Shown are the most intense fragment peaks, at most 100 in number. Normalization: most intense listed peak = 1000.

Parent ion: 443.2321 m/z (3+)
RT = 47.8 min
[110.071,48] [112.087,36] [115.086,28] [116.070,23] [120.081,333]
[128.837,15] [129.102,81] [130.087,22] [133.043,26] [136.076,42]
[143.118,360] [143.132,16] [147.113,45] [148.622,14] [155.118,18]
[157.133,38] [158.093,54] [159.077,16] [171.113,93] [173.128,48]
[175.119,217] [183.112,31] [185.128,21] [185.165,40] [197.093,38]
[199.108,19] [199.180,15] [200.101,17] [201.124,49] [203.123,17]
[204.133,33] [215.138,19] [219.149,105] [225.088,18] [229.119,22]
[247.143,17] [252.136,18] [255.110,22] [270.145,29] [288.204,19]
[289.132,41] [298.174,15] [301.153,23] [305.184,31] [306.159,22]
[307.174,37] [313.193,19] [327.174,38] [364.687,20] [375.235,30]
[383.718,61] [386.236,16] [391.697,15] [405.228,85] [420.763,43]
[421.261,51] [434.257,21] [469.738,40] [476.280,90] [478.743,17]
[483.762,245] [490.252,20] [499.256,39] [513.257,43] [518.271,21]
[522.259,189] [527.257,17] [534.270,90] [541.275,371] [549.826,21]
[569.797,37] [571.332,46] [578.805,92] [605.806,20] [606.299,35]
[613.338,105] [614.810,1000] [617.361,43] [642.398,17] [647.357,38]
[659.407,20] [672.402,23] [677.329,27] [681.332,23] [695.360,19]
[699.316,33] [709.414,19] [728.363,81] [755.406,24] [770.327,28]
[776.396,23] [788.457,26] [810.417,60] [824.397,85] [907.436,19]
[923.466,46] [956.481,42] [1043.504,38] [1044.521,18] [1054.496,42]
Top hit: VFDRYLEVMR, probability 99%
Mods: none; Molecular formula: C60H94N16O16S; Theoretical neutral mass: 1326.6754 Da; Precursor mass error: -0.7 ppm; Matched intensity: 49%
Ion assignments:
Imm-R-17 112.087
Imm-F 120.081
Imm-Y 136.076
y1-17 158.093
y1 175.119
int EV-28 201.124
a2 219.149
int EV 229.119
b2 247.143
y2-17 289.132
y2 306.159
y3 405.228
y7(2+) 483.762
b4 518.271
y4 534.270
y8(2+) 541.275
y9-18(2+) 605.806
y9-17(2+) 606.299
y9(2+) 614.810
y5 647.357
b5 681.332
y6 810.417
b7 923.466

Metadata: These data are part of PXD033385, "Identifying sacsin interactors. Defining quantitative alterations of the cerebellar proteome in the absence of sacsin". Species in the dataset: Homo sapiens and Mus musculus. Digested with trypsin. Fragmented using HCD.